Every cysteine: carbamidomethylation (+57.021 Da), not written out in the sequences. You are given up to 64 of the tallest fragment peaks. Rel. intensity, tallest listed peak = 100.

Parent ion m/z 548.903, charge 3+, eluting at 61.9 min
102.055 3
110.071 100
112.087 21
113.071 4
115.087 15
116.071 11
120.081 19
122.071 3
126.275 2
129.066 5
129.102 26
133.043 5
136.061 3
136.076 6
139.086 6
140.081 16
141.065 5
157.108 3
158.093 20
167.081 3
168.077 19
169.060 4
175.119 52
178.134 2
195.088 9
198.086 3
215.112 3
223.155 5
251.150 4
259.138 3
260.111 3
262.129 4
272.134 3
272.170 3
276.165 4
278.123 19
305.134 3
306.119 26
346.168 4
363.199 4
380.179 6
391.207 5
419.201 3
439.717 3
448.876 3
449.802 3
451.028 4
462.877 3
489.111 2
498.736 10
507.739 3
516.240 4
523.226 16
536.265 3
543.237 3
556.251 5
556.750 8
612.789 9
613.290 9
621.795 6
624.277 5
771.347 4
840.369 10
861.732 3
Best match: QGHLDRS(+79.97)FTCSTR - 0.99
Modified residues: phosphorylation on S7 | Chemical formula: C63H102N23O25PS | Bonds covered: 6 of 12 | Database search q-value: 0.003 | Protein match: Sentrin-specific protease 1 (SENP1, Q9P0U3) | Protein's organism: Homo sapiens
Assigned peaks: 110.07 [Imm-H], 112.09 [Imm-R-NH3], 120.08 [Imm-F], 133.04 [Imm-C(cam)], 157.11 [y1-H2O], 158.09 [a2], 168.08 [b2-H2O], 169.06 [b2-NH3], 175.12 [y1], 195.09 [int. GH], 223.16 [int. HL-CO], 251.15 [int. HL], 259.14 [y2-NH3], 272.13 [int. DR], 276.17 [y2], 305.13 [b3-H2O], 306.12 [b3-NH3], 346.17 [y3-NH3], 363.20 [y3], 419.20 [b4-NH3], 498.74 [y8-H3PO4^2+], 516.24 [prec-H3PO4^3+], 523.23 [y4], 556.25 [y9-H3PO4^2+], 612.79 [y10-H3PO4^2+], 613.29 [y10-H3PO4^2+ isotope], 624.28 [y5], 771.35 [y6], 840.37 [y7-H3PO4]

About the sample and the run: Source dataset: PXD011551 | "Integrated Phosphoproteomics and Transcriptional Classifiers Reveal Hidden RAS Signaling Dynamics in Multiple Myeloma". organism=Homo sapiens. Sample conditions: health: multiple myeloma; strain: MM.1S; extract: phosphopeptide enrichment (Fe3+-IMAC). Enzyme used for proteolysis: trypsin. Note that the data were acquired on Q Exactive Plus with HCD fragmentation.